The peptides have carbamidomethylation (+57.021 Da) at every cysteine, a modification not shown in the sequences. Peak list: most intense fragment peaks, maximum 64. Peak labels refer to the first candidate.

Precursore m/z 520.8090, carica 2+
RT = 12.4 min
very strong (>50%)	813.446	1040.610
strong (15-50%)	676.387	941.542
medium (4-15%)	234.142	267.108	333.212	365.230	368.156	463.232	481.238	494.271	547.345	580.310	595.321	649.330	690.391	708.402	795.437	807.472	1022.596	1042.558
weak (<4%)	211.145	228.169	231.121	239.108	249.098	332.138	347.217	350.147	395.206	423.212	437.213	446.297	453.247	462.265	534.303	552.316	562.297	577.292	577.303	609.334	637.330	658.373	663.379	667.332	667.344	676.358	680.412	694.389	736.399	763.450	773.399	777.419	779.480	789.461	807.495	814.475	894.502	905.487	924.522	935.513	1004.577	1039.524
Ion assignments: 234.142 y2 +SK; 333.212 y3 +V; 446.297 y4 +I; 547.345 y5 +T; 676.387 y6 +E; 813.446 y7 +H; 941.542 y8 +K; 228.169 b2 +VK; 365.230 b3 +H; 494.271 b4 +E; 595.321 b5 +T; 708.402 b6 +I; 807.472 b7 +V; 894.502 b8 +S; 658.373 y6-H2O; 795.437 y7-H2O; 924.522 y8-NH3; 462.265 y8-H2O^2; 211.145 b2-NH3; 347.217 b3-H2O; 577.303 b5-H2O; 690.391 b6-H2O; 789.461 b7-H2O; 680.412 a6; 779.480 a7; 1040.610 p; 249.098 internal-HE-H2O; 267.108 internal-HE; 350.147 internal-HET-H2O; 368.156 internal-HET; 395.206 internal-KHE; 481.238 internal-HETI
Top candidate: VKHETIVSK
ID confidence: 99%
Other contenders: none found
Error: +0.8 ppm
Cleavages seen: 8 of 8
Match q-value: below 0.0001
From protein: M28-family zinc peptidase (CCNA_03205, A0A0H3CE84)
Protein's organism: Caulobacter vibrioides
Observed mass: 1039.603 Da

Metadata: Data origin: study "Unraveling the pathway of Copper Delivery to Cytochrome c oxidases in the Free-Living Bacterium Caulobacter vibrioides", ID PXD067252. organism=Caulobacter vibrioides NA1000. Recorded for this sample: strain: NA1000; material: whole cells. Proteins were cut into peptides with trypsin. Instrument: timsTOF Pro.